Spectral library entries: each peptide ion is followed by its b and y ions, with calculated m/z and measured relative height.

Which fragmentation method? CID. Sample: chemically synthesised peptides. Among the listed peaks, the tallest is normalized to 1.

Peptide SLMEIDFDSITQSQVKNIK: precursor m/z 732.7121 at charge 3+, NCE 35
BEGIN PEAKS
m/z 260.197, intensità 0.01 y2
m/z 301.205, intensità 0.01 y5(2+)
m/z 332.164, intensità 0.03 b3
m/z 365.235, intensità 0.01 y6(2+)
m/z 374.240, intensità 0.01 y3
m/z 461.206, intensità 0.06 b4
m/z 523.304, intensità 0.01 y9(2+)
m/z 574.291, intensità 0.05 b5
m/z 579.846, intensità 0.01 y10(2+)
m/z 601.403, intensità 0.01 y5
m/z 623.362, intensità 0.03 y11(2+)
m/z 680.875, intensità 0.05 y12(2+)
m/z 689.317, intensità 0.02 b6
m/z 754.409, intensità 0.07 y13(2+)
m/z 811.923, intensità 0.44 y14(2+)
m/z 816.494, intensità 0.01 y7
m/z 836.386, intensità 0.02 b7
m/z 868.465, intensità 0.47 y15(2+)
m/z 911.948, intensità 0.01 b16(2+)
m/z 944.552, intensità 0.01 y8
m/z 951.413, intensità 0.01 b8
m/z 968.970, intensità 0.01 b17(2+)
m/z 998.506, intensità 1.00 y17(2+)
m/z 1025.512, intensità 0.01 b18(2+)
m/z 1038.445, intensità 0.01 b9
m/z 1045.600, intensità 0.01 y9
m/z 1055.048, intensità 0.01 y18(2+)
m/z 1151.529, intensità 0.01 b10
m/z 1245.716, intensità 0.01 y11
m/z 1252.577, intensità 0.01 b11
m/z 1360.743, intensità 0.01 y12
m/z 1380.635, intensità 0.01 b12
m/z 1622.838, intensità 0.01 y14
END PEAKS

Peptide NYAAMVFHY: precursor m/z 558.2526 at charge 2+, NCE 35
BEGIN PEAKS
m/z 182.081, intensità 0.06 y1
m/z 278.114, intensità 0.40 b2
m/z 283.142, intensità 0.01 y4(2+)
m/z 319.140, intensità 0.07 y2
m/z 349.151, intensità 0.39 b3
m/z 384.181, intensità 0.02 y6(2+)
m/z 420.188, intensità 0.20 b4
m/z 466.208, intensità 0.21 y3
m/z 467.716, intensità 0.18 b8(2+)
m/z 501.231, intensità 0.05 y8(2+)
m/z 551.228, intensità 0.01 b5
m/z 565.277, intensità 0.21 y4
m/z 650.297, intensità 0.10 b6
m/z 696.317, intensità 0.36 y5
m/z 767.354, intensità 0.56 y6
m/z 797.365, intensità 0.03 b7
m/z 838.392, intensità 1.00 y7
m/z 934.424, intensità 0.19 b8
m/z 1001.455, intensità 0.01 y8
END PEAKS

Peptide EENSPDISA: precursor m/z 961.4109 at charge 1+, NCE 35
BEGIN PEAKS
m/z 290.171, intensità 0.01 y3
m/z 373.135, intensità 0.01 b3
m/z 405.198, intensità 0.01 y4
m/z 460.167, intensità 0.04 b4
m/z 502.251, intensità 0.92 y5
m/z 557.220, intensità 0.02 b5
m/z 589.283, intensità 0.13 y6
m/z 672.247, intensità 0.11 b6
m/z 703.326, intensità 0.17 y7
m/z 785.331, intensità 1.00 b7
m/z 832.368, intensità 0.02 y8
m/z 872.363, intensità 0.61 b8
END PEAKS

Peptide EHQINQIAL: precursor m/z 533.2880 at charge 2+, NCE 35
BEGIN PEAKS
m/z 203.139, intensità 0.18 y2
m/z 267.109, intensità 0.01 b2
m/z 316.223, intensità 0.04 y3
m/z 375.680, intensità 0.03 b6(2+)
m/z 395.167, intensità 0.01 b3
m/z 432.222, intensità 0.32 b7(2+)
m/z 444.282, intensità 0.03 y4
m/z 467.741, intensità 1.00 b8(2+)
m/z 508.251, intensità 0.06 b4
m/z 558.325, intensità 0.05 y5
m/z 622.294, intensità 0.04 b5
m/z 671.409, intensità 0.01 y6
m/z 750.353, intensità 0.12 b6
m/z 799.467, intensità 0.01 y7
m/z 863.437, intensità 0.40 b7
m/z 934.474, intensità 0.09 b8
m/z 936.526, intensità 0.01 y8
END PEAKS

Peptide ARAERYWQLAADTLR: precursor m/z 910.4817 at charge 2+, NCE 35
BEGIN PEAKS
m/z 288.203, intensità 0.02 y2
m/z 299.183, intensità 0.02 b3
m/z 380.222, intensità 0.01 y7(2+)
m/z 389.251, intensità 0.70 y3
m/z 428.225, intensità 0.20 b4
m/z 467.238, intensità 0.01 b7(2+)
m/z 504.278, intensità 0.04 y4
m/z 531.267, intensità 0.02 b8(2+)
m/z 537.291, intensità 0.02 y9(2+)
m/z 575.315, intensità 0.04 y5
m/z 584.326, intensità 0.04 b5
m/z 587.809, intensità 0.01 b9(2+)
m/z 618.822, intensità 0.01 y10(2+)
m/z 623.328, intensità 0.02 b10(2+)
m/z 646.352, intensità 0.06 y6
m/z 658.847, intensità 0.14 b11(2+)
m/z 696.873, intensità 0.06 y11(2+)
m/z 716.360, intensità 1.00 b12(2+)
m/z 747.390, intensità 0.04 b6
m/z 759.436, intensità 0.07 y7
m/z 761.394, intensità 0.04 y12(2+)
m/z 766.884, intensità 0.09 b13(2+)
m/z 796.913, intensità 0.25 y13(2+)
m/z 823.426, intensità 0.66 b14(2+)
m/z 887.495, intensità 0.09 y8
END PEAKS

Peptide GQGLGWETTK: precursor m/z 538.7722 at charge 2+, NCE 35
BEGIN PEAKS
m/z 186.087, intensità 0.15 b2
m/z 243.109, intensità 0.13 b3
m/z 248.160, intensità 0.03 y2
m/z 349.208, intensità 0.09 y3
m/z 356.193, intensità 0.18 b4
m/z 361.179, intensità 0.01 y6(2+)
m/z 413.214, intensità 0.04 b5
m/z 417.721, intensità 0.01 y7(2+)
m/z 446.232, intensità 0.04 y8(2+)
m/z 478.251, intensità 0.22 y4
m/z 510.261, intensità 0.03 y9(2+)
m/z 599.294, intensità 0.05 b6
m/z 664.330, intensità 0.21 y5
m/z 721.352, intensità 1.00 y6
m/z 728.336, intensità 0.03 b7
m/z 829.384, intensità 0.03 b8
m/z 834.436, intensità 0.16 y7
m/z 891.457, intensità 0.95 y8
m/z 930.432, intensità 0.03 b9
END PEAKS

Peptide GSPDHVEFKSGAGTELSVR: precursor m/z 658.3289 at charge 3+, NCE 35
BEGIN PEAKS
m/z 242.114, intensità 0.01 b3
m/z 274.187, intensità 0.04 y2
m/z 297.138, intensità 0.02 b6(2+)
m/z 302.177, intensità 0.02 y5(2+)
m/z 357.140, intensità 0.02 b4
m/z 361.219, intensità 0.12 y3
m/z 381.211, intensità 0.01 y7(2+)
m/z 435.193, intensità 0.01 b8(2+)
m/z 445.241, intensità 0.03 y9(2+)
m/z 474.303, intensità 0.34 y4
m/z 488.757, intensità 0.11 y10(2+)
m/z 494.199, intensità 0.08 b5
m/z 499.241, intensità 0.15 b9(2+)
m/z 542.757, intensità 0.10 b10(2+)
m/z 552.804, intensità 0.22 y11(2+)
m/z 571.267, intensità 0.14 b11(2+)
m/z 593.268, intensità 0.21 b6
m/z 603.346, intensità 0.29 y5
m/z 606.786, intensità 0.15 b12(2+)
m/z 626.338, intensità 1.00 y12(2+)
m/z 635.297, intensità 0.11 b13(2+)
m/z 685.820, intensità 0.04 b14(2+)
m/z 690.859, intensità 0.56 y13(2+)
m/z 704.394, intensità 0.50 y6
m/z 722.310, intensità 0.27 b7
m/z 740.394, intensità 0.46 y14(2+)
m/z 750.342, intensità 0.11 b15(2+)
m/z 761.415, intensità 0.62 y7
m/z 808.923, intensità 0.45 y15(2+)
m/z 832.452, intensità 0.19 y8
m/z 850.400, intensità 0.04 b17(2+)
m/z 866.437, intensità 0.26 y16(2+)
m/z 869.379, intensità 0.35 b8
m/z 889.474, intensità 0.35 y9
m/z 899.934, intensità 0.09 b18(2+)
m/z 914.963, intensità 0.46 y17(2+)
m/z 958.479, intensità 0.10 y18(2+)
m/z 976.506, intensità 0.56 y10
m/z 997.474, intensità 0.12 b9
m/z 1084.506, intensità 0.02 b10
m/z 1104.601, intensità 0.04 y11
m/z 1141.527, intensità 0.03 b11
m/z 1251.669, intensità 0.01 y12
m/z 1380.712, intensità 0.01 y13
END PEAKS

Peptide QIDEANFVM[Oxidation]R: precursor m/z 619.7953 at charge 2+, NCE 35
BEGIN PEAKS
m/z 175.119, intensità 0.04 y1
m/z 242.150, intensità 0.12 b2
m/z 322.154, intensità 0.42 y2
m/z 357.177, intensità 0.10 b3
m/z 377.189, intensità 0.08 y6(2+)
m/z 421.223, intensità 0.79 y3
m/z 486.219, intensità 0.09 b4
m/z 499.224, intensità 0.23 y8(2+)
m/z 555.766, intensità 0.09 y9(2+)
m/z 557.257, intensità 0.12 b5
m/z 568.291, intensità 0.79 y4
m/z 671.299, intensità 0.08 b6
m/z 682.334, intensità 1.00 y5
m/z 753.371, intensità 0.65 y6
m/z 818.368, intensità 0.08 b7
m/z 882.414, intensità 0.18 y7
m/z 917.436, intensità 0.07 b8
m/z 997.441, intensità 0.81 y8
m/z 1064.472, intensità 0.05 b9
m/z 1110.525, intensità 0.02 y9
END PEAKS

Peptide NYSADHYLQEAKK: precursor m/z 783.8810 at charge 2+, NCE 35
BEGIN PEAKS
m/z 275.208, intensità 0.08 y2
m/z 278.114, intensità 0.18 b2
m/z 344.638, intensità 0.02 b6(2+)
m/z 346.245, intensità 0.16 y3
m/z 365.146, intensità 0.04 b3
m/z 426.170, intensità 0.02 b7(2+)
m/z 436.183, intensità 0.03 b4
m/z 440.250, intensità 0.02 y7(2+)
m/z 475.287, intensità 0.14 y4
m/z 508.780, intensità 0.23 y8(2+)
m/z 546.741, intensità 0.03 b9(2+)
m/z 551.210, intensità 0.18 b5
m/z 566.293, intensità 0.07 y9(2+)
m/z 603.346, intensità 0.30 y5
m/z 611.262, intensità 0.09 b10(2+)
m/z 645.328, intensità 0.90 y11(2+)
m/z 646.781, intensità 0.08 b11(2+)
m/z 688.269, intensità 0.19 b6
m/z 710.828, intensità 0.09 b12(2+)
m/z 716.430, intensità 0.34 y6
m/z 726.859, intensità 0.36 y12(2+)
m/z 851.332, intensità 0.23 b7
m/z 879.493, intensità 0.34 y7
m/z 964.416, intensità 0.27 b8
m/z 1016.552, intensità 1.00 y8
m/z 1092.474, intensità 0.27 b9
m/z 1131.579, intensità 0.31 y9
m/z 1202.616, intensità 0.23 y10
m/z 1221.517, intensità 0.42 b10
m/z 1289.648, intensità 0.34 y11
m/z 1292.554, intensità 0.71 b11
m/z 1420.649, intensità 0.28 b12
m/z 1452.712, intensità 0.01 y12
END PEAKS

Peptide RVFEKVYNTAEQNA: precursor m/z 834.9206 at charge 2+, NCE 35
BEGIN PEAKS
m/z 256.177, intensità 0.01 b2
m/z 332.156, intensità 0.10 y3
m/z 403.245, intensità 0.10 b3
m/z 461.199, intensità 0.06 y4
m/z 532.236, intensità 0.28 y5
m/z 532.288, intensità 0.28 b4
m/z 569.280, intensità 0.06 y10(2+)
m/z 569.306, intensità 0.06 b9(2+)
m/z 633.284, intensità 0.14 y6
m/z 660.383, intensità 0.38 b5
m/z 669.346, intensità 0.17 b11(2+)
m/z 707.336, intensità 0.03 y12(2+)
m/z 733.375, intensità 0.36 b12(2+)
m/z 747.327, intensità 0.17 y7
m/z 759.451, intensità 0.66 b6
m/z 790.397, intensità 1.00 b13(2+)
m/z 910.390, intensità 0.22 y8
m/z 922.515, intensità 0.34 b7
m/z 1009.458, intensità 0.05 y9
m/z 1036.557, intensità 0.23 b8
m/z 1137.553, intensità 0.24 y10
m/z 1137.605, intensità 0.24 b9
m/z 1208.642, intensità 0.31 b10
m/z 1266.596, intensità 0.04 y11
m/z 1337.685, intensità 0.35 b11
m/z 1413.664, intensità 0.01 y12
m/z 1465.743, intensità 0.05 b12
m/z 1512.733, intensità 0.01 y13
END PEAKS

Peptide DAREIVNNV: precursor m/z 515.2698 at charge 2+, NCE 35
BEGIN PEAKS
m/z 187.071, intensità 0.01 b2
m/z 232.129, intensità 0.09 y2
m/z 293.153, intensità 0.01 b5(2+)
m/z 343.172, intensità 0.05 b3
m/z 346.172, intensità 0.27 y3
m/z 399.709, intensità 0.09 b7(2+)
m/z 422.238, intensità 0.04 y7(2+)
m/z 445.241, intensità 0.21 y4
m/z 456.730, intensità 1.00 b8(2+)
m/z 472.215, intensità 0.02 b4
m/z 558.325, intensità 0.02 y5
m/z 585.299, intensità 0.29 b5
m/z 684.367, intensità 0.47 b6
m/z 687.367, intensità 0.13 y6
m/z 798.410, intensità 0.20 b7
m/z 843.468, intensità 0.01 y7
m/z 912.453, intensità 0.07 b8
m/z 914.505, intensità 0.05 y8
END PEAKS

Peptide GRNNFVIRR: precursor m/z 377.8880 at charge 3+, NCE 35
BEGIN PEAKS
m/z 166.114, intensità 0.02 y2(2+)
m/z 175.119, intensità 0.80 y1
m/z 214.130, intensità 0.10 b2
m/z 221.611, intensità 0.02 b4(2+)
m/z 222.656, intensità 0.13 y3(2+)
m/z 272.190, intensità 0.50 y4(2+)
m/z 295.146, intensità 0.27 b5(2+)
m/z 328.173, intensità 0.18 b3
m/z 345.724, intensità 0.08 y5(2+)
m/z 401.222, intensità 0.06 b7(2+)
m/z 402.746, intensità 0.22 y6(2+)
m/z 442.216, intensità 0.55 b4
m/z 444.304, intensità 0.60 y3
m/z 459.767, intensità 0.93 y7(2+)
m/z 479.272, intensità 1.00 b8(2+)
m/z 543.373, intensità 0.18 y4
m/z 589.284, intensità 0.53 b5
m/z 688.353, intensità 0.16 b6
m/z 690.441, intensità 0.01 y5
m/z 801.437, intensità 0.06 b7
END PEAKS

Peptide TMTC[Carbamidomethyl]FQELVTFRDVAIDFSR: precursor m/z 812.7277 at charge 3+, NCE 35
BEGIN PEAKS
m/z 233.095, intensità 0.01 b2
m/z 262.151, intensità 0.01 y2
m/z 319.169, intensità 0.01 y5(2+)
m/z 334.143, intensità 0.01 b3
m/z 404.222, intensità 0.01 y7(2+)
m/z 409.219, intensità 0.07 y3
m/z 494.174, intensità 0.01 b4
m/z 524.246, intensità 0.04 y4
m/z 539.786, intensità 0.05 y9(2+)
m/z 613.320, intensità 0.06 y10(2+)
m/z 637.330, intensità 0.06 y5
m/z 663.844, intensità 0.33 y11(2+)
m/z 708.367, intensità 0.12 y6
m/z 713.378, intensità 0.20 y12(2+)
m/z 757.860, intensità 0.04 b12(2+)
m/z 769.920, intensità 0.09 y13(2+)
m/z 807.436, intensità 0.02 y7
m/z 834.441, intensità 0.12 y14(2+)
m/z 864.908, intensità 0.01 b14(2+)
m/z 898.471, intensità 0.22 y15(2+)
m/z 900.426, intensità 0.03 b15(2+)
m/z 922.463, intensità 0.03 y8
m/z 972.005, intensità 0.36 y16(2+)
m/z 1014.482, intensità 0.03 b17(2+)
m/z 1052.020, intensità 0.37 y17(2+)
m/z 1078.564, intensità 0.02 y9
m/z 1088.016, intensità 0.08 b18(2+)
m/z 1102.544, intensità 1.00 y18(2+)
m/z 1110.496, intensità 0.04 b9
m/z 1168.064, intensità 0.01 y19(2+)
m/z 1211.543, intensità 0.02 b10
m/z 1225.632, intensità 0.01 y10
m/z 1326.680, intensità 0.01 y11
m/z 1358.612, intensità 0.01 b11
m/z 1425.749, intensità 0.01 y12
END PEAKS